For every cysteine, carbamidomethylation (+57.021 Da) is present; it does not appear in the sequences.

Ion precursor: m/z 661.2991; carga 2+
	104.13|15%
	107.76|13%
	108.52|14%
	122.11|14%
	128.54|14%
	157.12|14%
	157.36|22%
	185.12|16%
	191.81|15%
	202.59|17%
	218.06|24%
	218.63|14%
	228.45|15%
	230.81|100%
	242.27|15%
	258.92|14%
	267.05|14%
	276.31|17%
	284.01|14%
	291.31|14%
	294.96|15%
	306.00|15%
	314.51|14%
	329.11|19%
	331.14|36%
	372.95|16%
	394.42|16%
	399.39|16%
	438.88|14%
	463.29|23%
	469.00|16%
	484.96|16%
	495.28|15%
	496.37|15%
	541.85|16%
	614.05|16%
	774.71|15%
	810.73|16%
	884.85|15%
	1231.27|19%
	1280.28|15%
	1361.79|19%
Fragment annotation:
m/z 218.06: b2 +CG
m/z 331.14: b3 +L
Sequence: CGLPAETEWMK
Match probability: 60%
Next best: anything else (40%)
Neutral mass: 1320.584 Da

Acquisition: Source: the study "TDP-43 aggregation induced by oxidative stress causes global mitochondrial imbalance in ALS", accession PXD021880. The sample originates from Mus musculus. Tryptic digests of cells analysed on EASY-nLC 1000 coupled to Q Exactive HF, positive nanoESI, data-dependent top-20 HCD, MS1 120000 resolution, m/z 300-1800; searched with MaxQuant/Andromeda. The digesting enzyme was trypsin. Tandem mass spectra were obtained on Q Exactive HF. Peaks come from MaxQuant's processed lists, in which most multiply charged fragments are given as 1+.